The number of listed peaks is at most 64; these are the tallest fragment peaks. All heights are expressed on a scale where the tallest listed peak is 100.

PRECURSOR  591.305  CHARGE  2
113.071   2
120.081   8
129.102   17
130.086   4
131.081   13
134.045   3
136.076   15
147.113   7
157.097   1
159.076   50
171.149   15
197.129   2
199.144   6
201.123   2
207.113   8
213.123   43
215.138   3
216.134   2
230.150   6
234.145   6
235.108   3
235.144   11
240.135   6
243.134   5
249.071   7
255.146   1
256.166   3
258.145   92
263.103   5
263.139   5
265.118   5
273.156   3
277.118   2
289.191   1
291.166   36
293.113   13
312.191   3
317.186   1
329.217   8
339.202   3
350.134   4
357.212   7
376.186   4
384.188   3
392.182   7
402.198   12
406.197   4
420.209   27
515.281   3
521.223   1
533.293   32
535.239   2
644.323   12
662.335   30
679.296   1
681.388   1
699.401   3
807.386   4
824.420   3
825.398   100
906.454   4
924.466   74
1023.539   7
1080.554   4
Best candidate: TGVVYQ[Deamidated]IEGSK, 99%
PTMs: deamidation on Q6
Molecular formula: C52H84N12O19
Theoretical neutral mass: 1180.5976 Da
Bond coverage: 10 of 10
Protein: Soluble calcium-activated nucleotidase 1 (CANT1, Q8WVQ1)
Protein's organism: Homo sapiens
Stretches of unproven order: none
Fragment assignments:
113.071   2 "n/a"
120.081   8 "n/a"
129.102   17 "y1-H2O"
130.086   4 "y1-NH3"
131.081   13 "a2"
134.045   3 "n/a"
136.076   15 "imm(Y)"
147.113   7 "y1"
157.097   1 "internal GV"
159.076   50 "b2"
171.149   15 "internal VV-CO"
197.129   2 "n/a"
199.144   6 "internal VV"
201.123   2 "n/a"
207.113   8 "n/a"
213.123   43 "n/a"
215.138   3 "internal Q[Deamidated]I-CO"
216.134   2 "y2-H2O"
230.150   6 "a3"
234.145   6 "y2"
235.108   3 "n/a"
235.144   11 "internal VY-CO"
240.135   6 "b3-H2O"
243.134   5 "internal Q[Deamidated]I"
249.071   7 "n/a"
255.146   1 "n/a"
256.166   3 "internal GVV"
258.145   92 "b3"
263.103   5 "n/a"
263.139   5 "internal VY"
265.118   5 "internal YQ[Deamidated]-CO"
273.156   3 "y3-H2O"
277.118   2 "n/a"
289.191   1 "n/a"
291.166   36 "y3"
293.113   13 "internal YQ[Deamidated]"
312.191   3 "n/a"
317.186   1 "n/a"
329.217   8 "a4"
339.202   3 "b4-H2O"
350.134   4 "n/a"
357.212   7 "b4"
376.186   4 "n/a"
384.188   3 "n/a"
392.182   7 "internal VYQ[Deamidated]"
402.198   12 "y4-H2O"
406.197   4 "internal YQ[Deamidated]I"
420.209   27 "y4"
515.281   3 "y5-H2O"
521.223   1 "n/a"
533.293   32 "y5"
535.239   2 "internal YQ[Deamidated]IE"
644.323   12 "y6-H2O"
662.335   30 "y6"
679.296   1 "n/a"
681.388   1 "n/a"
699.401   3 "n/a"
807.386   4 "y7-H2O"
824.420   3 "n/a"
825.398   100 "y7"
906.454   4 "y8-H2O"
924.466   74 "y8"
1023.539   7 "y9"
1080.554   4 "y10"

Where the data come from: Derived from Homo sapiens. Enzyme: trypsin. Method used for fragmentation: HCD.